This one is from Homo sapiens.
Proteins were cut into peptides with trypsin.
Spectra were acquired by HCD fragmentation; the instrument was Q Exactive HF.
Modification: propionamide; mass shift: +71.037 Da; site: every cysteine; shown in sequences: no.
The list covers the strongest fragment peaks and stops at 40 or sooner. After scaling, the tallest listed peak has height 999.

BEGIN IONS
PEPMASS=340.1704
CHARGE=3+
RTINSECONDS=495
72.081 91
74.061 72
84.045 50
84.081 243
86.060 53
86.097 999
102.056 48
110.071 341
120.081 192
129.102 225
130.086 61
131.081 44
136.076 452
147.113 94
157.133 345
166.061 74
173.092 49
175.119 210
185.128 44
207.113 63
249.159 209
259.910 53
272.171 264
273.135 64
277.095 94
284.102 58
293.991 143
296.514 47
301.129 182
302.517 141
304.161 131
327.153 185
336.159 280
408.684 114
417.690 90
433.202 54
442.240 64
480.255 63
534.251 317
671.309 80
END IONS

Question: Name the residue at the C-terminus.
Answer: Arginine, symbol R.

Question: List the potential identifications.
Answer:
1. ALYHTEER [99%]

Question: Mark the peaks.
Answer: 175.119 y1; 304.161 y2; 433.202 y3; 534.251 y4; 671.309 y5; 336.159 y5++; 417.690 y6++; 185.128 b2; 327.153 y5-H2O++; 408.684 y6-H2O++; 157.133 a2; 273.135 int. YH-CO; 301.129 int. YH; 74.061 immonium T; 84.045 immonium E-H2O; 86.097 immonium L/I; 102.056 immonium E; 110.071 immonium H; 136.076 immonium Y